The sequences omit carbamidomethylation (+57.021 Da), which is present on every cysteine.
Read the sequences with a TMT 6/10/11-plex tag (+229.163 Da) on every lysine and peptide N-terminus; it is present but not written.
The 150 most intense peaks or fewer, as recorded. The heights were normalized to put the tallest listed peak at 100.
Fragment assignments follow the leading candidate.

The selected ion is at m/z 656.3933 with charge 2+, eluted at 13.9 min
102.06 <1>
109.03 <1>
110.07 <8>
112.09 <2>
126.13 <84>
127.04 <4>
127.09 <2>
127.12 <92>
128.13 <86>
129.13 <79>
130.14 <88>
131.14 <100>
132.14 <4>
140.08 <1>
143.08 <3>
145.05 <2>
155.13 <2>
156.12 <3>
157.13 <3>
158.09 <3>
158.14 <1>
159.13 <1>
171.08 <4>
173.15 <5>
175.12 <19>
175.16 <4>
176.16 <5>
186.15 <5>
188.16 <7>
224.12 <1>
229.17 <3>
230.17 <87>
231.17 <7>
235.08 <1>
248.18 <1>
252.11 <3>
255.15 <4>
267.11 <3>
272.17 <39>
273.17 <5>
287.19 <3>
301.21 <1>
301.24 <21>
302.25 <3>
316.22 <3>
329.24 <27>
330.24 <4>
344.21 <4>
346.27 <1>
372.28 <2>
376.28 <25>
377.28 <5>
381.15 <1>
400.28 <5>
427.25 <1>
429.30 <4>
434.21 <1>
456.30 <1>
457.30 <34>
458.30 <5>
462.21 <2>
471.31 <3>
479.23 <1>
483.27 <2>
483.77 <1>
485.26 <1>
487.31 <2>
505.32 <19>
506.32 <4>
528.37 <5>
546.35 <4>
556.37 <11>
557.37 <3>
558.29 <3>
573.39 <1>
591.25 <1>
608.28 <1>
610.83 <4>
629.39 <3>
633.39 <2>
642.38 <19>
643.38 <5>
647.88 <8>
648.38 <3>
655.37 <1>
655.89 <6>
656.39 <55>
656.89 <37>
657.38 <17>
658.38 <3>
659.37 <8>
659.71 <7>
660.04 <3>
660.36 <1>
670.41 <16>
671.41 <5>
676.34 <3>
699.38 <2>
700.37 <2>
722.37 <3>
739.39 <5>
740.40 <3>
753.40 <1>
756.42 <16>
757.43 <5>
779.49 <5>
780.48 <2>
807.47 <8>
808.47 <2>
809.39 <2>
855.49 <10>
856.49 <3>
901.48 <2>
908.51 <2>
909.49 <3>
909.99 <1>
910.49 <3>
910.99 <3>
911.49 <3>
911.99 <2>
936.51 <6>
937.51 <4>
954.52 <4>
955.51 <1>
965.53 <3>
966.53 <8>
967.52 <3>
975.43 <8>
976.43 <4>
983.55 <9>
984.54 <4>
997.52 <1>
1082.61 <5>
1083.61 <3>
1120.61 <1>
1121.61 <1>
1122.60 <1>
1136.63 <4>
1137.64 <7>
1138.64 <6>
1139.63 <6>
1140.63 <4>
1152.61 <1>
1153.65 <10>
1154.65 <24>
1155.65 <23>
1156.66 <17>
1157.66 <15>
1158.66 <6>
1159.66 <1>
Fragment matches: y1 +K = 376.28, y2 +E = 505.32, y3 +H = 642.38, y4 +N = 756.42, y5 +V = 855.49, y6 +Q = 983.55, b1 +V = 329.24, b2 +Q = 457.30, b3 +V = 556.37, b4 +N = 670.41, b5 +H = 807.47, b6 +E = 936.51, y2-H2O = 487.31, y4-NH3 = 739.39, y6-H2O = 965.53, y6-NH3 = 966.53, y6-H2O²⁺ = 483.27, a1 = 301.24, a2 = 429.30, a3 = 528.37, precursor-NH3²⁺ = 647.88, precursor²⁺ = 656.39, int. NH-CO = 224.12, int. NH = 252.11, int. HE = 267.11, int. NHE = 381.15, int. QVNH = 479.23, immonium E = 102.06, immonium H = 110.07, whole tag = 230.17, tag reporter = 126.13, tag reporter = 127.12, tag reporter = 128.13, tag reporter = 129.13, tag reporter = 130.14, tag reporter = 131.14, tag reporter isotope = 132.14, whole tag isotope = 231.17, a1 isotope = 302.25, b1 isotope = 330.24, y1 isotope = 377.28, b2 isotope = 458.30, y6-H2O²⁺ isotope = 483.77, y2 isotope = 506.32, b3 isotope = 557.37, y3 isotope = 643.38, precursor-NH3²⁺ isotope = 648.38, precursor²⁺ isotope = 656.89, b4 isotope = 671.41, y4-NH3 isotope = 740.40, y4 isotope = 757.43, b5 isotope = 808.47, y5 isotope = 856.49, b6 isotope = 937.51, y6 isotope = 984.54
Leading candidate: VQVNHEK
ID confidence: 0.99
Modified residues: only the fixed ones
Matched intensity: 71%
Backbone bonds with an ion: 6 of 6
Source protein: Hexokinase-1 (HK1, P19367)
Residues: 95-101
Observed mass: 1310.772 Da
Residues the ladder does not order: none

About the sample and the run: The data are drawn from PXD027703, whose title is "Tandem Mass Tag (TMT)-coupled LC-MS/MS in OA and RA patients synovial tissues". Sample: Homo sapiens. Digestion was done with trypsin. Instrument: Q Exactive; fragmentation: HCD.